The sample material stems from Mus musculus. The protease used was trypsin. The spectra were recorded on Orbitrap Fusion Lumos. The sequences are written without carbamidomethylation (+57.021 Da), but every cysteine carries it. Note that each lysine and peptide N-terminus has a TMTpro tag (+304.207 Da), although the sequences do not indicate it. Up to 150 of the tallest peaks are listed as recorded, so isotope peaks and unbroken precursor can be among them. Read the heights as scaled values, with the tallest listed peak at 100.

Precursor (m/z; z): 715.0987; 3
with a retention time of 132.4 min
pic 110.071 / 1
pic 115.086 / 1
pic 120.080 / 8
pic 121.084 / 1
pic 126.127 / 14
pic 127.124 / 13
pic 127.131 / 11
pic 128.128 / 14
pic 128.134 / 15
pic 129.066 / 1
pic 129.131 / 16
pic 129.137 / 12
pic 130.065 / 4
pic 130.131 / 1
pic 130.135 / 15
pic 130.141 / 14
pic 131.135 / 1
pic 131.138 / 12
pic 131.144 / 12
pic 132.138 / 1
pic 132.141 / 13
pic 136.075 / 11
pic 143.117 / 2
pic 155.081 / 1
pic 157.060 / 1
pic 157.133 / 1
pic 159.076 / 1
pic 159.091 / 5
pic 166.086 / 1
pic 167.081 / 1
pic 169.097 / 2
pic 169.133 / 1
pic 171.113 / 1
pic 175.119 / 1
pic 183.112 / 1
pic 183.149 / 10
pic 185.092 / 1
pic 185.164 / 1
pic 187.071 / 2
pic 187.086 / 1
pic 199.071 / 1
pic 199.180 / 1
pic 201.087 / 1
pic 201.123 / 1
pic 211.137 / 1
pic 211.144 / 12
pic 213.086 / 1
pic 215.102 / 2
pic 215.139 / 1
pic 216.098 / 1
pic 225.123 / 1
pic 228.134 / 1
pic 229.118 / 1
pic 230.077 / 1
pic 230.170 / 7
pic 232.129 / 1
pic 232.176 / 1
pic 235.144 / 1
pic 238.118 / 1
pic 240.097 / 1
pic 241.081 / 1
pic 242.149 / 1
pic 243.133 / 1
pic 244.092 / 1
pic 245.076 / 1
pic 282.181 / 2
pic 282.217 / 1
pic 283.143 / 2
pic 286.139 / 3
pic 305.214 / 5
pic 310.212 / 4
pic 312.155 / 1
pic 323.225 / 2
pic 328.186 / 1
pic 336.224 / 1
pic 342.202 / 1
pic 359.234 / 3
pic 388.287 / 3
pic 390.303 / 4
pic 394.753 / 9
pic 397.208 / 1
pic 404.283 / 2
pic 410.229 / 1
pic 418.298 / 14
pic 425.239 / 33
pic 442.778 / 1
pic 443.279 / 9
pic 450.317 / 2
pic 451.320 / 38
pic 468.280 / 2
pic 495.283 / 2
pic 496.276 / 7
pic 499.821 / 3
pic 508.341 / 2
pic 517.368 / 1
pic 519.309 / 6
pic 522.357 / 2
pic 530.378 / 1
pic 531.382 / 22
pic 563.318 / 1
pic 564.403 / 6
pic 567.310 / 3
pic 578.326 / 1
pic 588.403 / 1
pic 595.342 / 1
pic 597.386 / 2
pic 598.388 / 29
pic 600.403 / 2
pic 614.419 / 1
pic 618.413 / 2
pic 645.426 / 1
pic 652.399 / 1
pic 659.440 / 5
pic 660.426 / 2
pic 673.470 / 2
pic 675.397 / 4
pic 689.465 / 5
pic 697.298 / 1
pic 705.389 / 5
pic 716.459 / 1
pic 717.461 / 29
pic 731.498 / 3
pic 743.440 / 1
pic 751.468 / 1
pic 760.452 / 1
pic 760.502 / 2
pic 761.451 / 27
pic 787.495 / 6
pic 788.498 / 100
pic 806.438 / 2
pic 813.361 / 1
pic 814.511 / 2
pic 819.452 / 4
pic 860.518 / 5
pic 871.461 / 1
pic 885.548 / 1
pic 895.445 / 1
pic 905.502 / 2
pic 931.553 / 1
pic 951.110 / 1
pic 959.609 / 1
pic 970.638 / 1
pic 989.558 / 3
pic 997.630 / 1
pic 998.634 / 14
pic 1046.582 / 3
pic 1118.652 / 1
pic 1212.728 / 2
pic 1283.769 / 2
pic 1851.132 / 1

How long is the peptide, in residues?
Residues: 13.

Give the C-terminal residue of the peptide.
K, lysine.

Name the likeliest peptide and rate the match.
LLWAPLVDAVYFK
Certainty: 0.99
Lower-ranked matches: none

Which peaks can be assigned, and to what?
Imm-F 120.080 | Imm-F iso1 121.084 | reporter 126.127 | reporter 127.124 | reporter 127.131 | reporter 128.128 | reporter 128.134 | reporter 129.131 | reporter 129.137 | reporter 130.131 | reporter 130.135 | reporter 130.141 | reporter 131.135 | reporter 131.138 | reporter 131.144 | reporter 132.138 | reporter 132.141 | Imm-Y 136.075 | internal AV-28 143.117 | internal DA-28 159.076 | Imm-W 159.091 | internal AP 169.097 | internal AV 171.113 | internal PL-28 183.149 | internal DA 187.071 | internal PL 211.144 | internal VD 215.102 | internal APL 282.181 | internal VDA 286.139 | whole tag 305.214 | internal PLV 310.212 | internal LVD 328.186 | a1 390.303 | b1 418.298 | internal PLVD 425.239 | y1 451.320 | internal PLVDA 496.276 | b2 531.382 | internal PLVDAV 595.342 | y2 598.388 | a3 689.465 | b3 717.461 | y3-18 743.440 | a4 760.502 | y3 761.451 | b4 788.498 | y4 860.518 | b5 885.548 | y5 931.553 | a6 970.638 | b6 998.634 | y6 1046.582 | b8 1212.728 | b9 1283.769

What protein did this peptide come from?
Acetyl-coenzyme A transporter 1 (Slc33a1, Q99J27), residues 123 to 135.

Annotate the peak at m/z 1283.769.
The peak at m/z 1283.769 is assigned to b9, which represents the first 9 residues (LLWAPLVDA), charge 1+.

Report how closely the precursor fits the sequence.
Expected m/z 715.0986; deviation +0.2 ppm.

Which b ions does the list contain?
b1, b2, b3, b4, b5, b6, b8 and b9.